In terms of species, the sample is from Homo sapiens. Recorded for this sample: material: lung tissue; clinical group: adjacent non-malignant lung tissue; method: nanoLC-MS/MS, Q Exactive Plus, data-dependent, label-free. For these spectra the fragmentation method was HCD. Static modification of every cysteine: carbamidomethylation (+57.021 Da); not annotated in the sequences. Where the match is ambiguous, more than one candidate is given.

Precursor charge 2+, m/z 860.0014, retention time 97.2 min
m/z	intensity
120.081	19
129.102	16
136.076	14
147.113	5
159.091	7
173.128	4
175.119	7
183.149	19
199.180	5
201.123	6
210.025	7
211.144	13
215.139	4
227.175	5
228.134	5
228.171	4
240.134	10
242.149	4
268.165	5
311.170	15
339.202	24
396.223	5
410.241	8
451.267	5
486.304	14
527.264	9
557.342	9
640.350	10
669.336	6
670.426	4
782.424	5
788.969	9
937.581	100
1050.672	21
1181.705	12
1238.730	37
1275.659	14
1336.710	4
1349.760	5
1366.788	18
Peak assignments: y4 486.304; y5 +A 557.342; y6 +L 670.426; y9 +PGL 937.581; y10 +L 1050.672; y11 +M 1181.705; y12 +G 1238.730; y13 +Q 1366.788; y15++ +PL 788.969; b3 +AAP 240.134; b7 669.336; b8 +L 782.424; y13-NH3 1349.760; int(PL-CO) 183.149; int(LL-CO) 199.180; int(PL) 211.144; int(LL) 227.175; int(LQ) 242.149; int(LPG) 268.165; int(PLQ) 339.202; int(PLQG) 396.223; int(APLQ) 410.241; int(PLQGM) 527.264; int(PLQGML) 640.350
Ranking:
1) AAPLQGMLPGLLAPLRT (prob. 0.99)
Chemical formula: C78H135N21O20S
Monoisotopic mass: 1717.9913 Da
Precursor mass error: -1.8 ppm
Source protein: Collagen alpha-3(VI) chain (COL6A3, P12111)
Position in protein: 610-626
Precursor neutral mass: 1717.988 Da
Stretches of unproven order: P9-L11, P14-T17